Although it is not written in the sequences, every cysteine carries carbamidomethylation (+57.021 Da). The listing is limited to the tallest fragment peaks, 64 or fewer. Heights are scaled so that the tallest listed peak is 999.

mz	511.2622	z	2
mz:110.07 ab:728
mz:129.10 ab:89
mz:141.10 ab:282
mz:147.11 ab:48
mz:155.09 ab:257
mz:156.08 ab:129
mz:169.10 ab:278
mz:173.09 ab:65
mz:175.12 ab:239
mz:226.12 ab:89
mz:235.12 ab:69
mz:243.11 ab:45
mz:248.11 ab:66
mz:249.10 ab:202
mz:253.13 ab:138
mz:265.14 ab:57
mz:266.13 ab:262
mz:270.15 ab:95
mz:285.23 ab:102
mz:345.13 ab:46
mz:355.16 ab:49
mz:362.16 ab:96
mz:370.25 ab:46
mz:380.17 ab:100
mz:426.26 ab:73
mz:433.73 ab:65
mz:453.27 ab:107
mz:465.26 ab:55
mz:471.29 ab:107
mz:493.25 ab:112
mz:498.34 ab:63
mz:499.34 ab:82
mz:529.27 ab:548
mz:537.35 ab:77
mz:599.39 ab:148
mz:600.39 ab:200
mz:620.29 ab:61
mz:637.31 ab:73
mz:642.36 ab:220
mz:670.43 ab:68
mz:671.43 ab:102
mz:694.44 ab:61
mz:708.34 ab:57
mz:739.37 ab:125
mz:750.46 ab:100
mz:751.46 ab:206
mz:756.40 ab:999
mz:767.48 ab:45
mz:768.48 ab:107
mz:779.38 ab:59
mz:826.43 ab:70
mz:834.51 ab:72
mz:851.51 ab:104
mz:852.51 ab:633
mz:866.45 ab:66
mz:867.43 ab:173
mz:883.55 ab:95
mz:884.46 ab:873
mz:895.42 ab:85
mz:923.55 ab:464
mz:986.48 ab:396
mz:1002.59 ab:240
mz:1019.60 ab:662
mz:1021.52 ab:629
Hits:
1. HQNLPQER - high, 99%
Molecular formula: C42H68N16O14
Monoisotopic mass: 1020.5101 Da
Matched intensity: 48%
Bond coverage: 5 of 7
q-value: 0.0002
Source protein: Putative helicase MOV-10 (Mov10, P23249)
Location: 979-986
Organism: Mus musculus
Residues whose order the peaks leave open: P5-E7
Annotated peaks:
175.12,y1
529.27,y4
265.14,y4^2
642.36,y5
756.40,y6
884.46,y7
266.13,b2
380.17,b3
493.25,b4
739.37,y6-NH3
866.45,y7-H2O
867.43,y7-NH3
433.73,y7-H2O^2
248.11,b2-H2O
249.10,b2-NH3
362.16,b3-H2O
465.26,a4
1021.52,p
226.12,internal PQ
243.11,internal QN
355.16,internal PQE
110.07,immonium H

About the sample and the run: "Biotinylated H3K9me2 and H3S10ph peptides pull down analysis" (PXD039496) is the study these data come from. Sample organism: Mus musculus. Conditions of this sample: strain: EGFP-SSC cell line; material: spermatogonial stem cell lysate; treatment: H3K9me2 peptide bait; time: 48 h differentiation co-culture; extract: biotin-streptavidin peptide pull-down, on-bead digest. Protein cleavage by trypsin. The instrument was Orbitrap Fusion Lumos. The peak lists were processed by MaxQuant, which moves fragments of known charge to their 1+ m/z.